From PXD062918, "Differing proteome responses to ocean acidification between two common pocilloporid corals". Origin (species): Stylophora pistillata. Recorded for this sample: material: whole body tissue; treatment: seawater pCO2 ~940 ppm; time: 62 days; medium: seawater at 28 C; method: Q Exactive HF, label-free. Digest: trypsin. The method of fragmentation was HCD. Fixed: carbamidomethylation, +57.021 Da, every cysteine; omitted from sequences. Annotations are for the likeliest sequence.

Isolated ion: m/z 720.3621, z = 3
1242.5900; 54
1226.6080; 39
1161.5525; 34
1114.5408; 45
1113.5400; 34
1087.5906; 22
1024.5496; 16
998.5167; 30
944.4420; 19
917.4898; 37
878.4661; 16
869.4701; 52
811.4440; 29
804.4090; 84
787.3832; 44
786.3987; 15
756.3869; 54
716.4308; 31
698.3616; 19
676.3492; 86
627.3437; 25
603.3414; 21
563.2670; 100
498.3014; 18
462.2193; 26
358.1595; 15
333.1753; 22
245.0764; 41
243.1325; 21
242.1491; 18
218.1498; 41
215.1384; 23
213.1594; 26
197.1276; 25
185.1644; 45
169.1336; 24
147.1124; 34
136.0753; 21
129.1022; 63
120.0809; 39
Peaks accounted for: [(563.2670, "y5"), (676.3492, "y6"), (804.4090, "y7"), (129.1022, "y1-H2O"), (1242.5900, "b10"), (756.3869, "b6"), (869.4701, "b7"), (1114.5408, "b9 isotope"), (787.3832, "y7-NH3"), (218.1498, "y2"), (245.0764, "internal ED"), (120.0809, "b2-H2O^2"), (917.4898, "y8"), (147.1124, "y1"), (1161.5525, "y10"), (1113.5400, "b9"), (998.5167, "b8"), (462.2193, "y4"), (197.1276, "internal IT-H2O"), (627.3437, "b5"), (215.1384, "internal IT"), (333.1753, "y3"), (243.1325, "internal IE"), (242.1491, "internal QI"), (498.3014, "b4"), (786.3987, "y7-H2O"), (358.1595, "internal LED")]
Best candidate: KQQIEELEDELQITEDAK
How sure: firm
Modified residues: none; Formula: C91H151N23O37; Calculated monoisotopic mass: 2158.0641 Da; Precursor mass error: +0.2 ppm; Explained intensity: 77%; Taxon: Stylophora pistillata; Neutral mass: 2158.064 Da; Order not shown by the fragments: K1-I4